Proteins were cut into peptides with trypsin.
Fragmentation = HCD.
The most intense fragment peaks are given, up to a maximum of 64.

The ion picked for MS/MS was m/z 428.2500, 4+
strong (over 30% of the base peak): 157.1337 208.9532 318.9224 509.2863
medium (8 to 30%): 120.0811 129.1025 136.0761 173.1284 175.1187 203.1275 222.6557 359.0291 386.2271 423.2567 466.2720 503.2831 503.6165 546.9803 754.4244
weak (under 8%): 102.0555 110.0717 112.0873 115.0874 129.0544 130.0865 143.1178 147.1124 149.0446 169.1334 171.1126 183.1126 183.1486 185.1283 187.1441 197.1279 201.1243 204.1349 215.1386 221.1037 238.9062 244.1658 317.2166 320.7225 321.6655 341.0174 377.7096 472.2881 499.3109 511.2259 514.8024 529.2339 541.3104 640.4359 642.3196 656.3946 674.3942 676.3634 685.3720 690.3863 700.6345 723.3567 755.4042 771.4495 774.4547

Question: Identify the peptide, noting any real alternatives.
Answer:
1. ALEENRLIPTELRR, fairly high

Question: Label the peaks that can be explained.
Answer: 175.1187 -> y1, 222.6557 -> y3++, 674.3942 -> y5, 771.4495 -> y6, 386.2271 -> y6++, 499.3109 -> y8++, 423.2567 -> y10+++, 466.2720 -> y11+++, 509.2863 -> y12+++, 546.9803 -> y13+++, 185.1283 -> b2, 690.3863 -> b12++, 754.4244 -> y6-NH3, 377.7096 -> y6-NH3++, 157.1337 -> a2, 529.2339 -> internal EENR, 102.0555 -> immonium E, 112.0873 -> immonium R-NH3

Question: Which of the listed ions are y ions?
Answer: y1, y3, y5, y6, y8, y10, y11, y12 and y13.

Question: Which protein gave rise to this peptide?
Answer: U3 small nucleolar ribonucleoprotein protein IMP4 (IMP4, Q96G21), residues 35 to 48.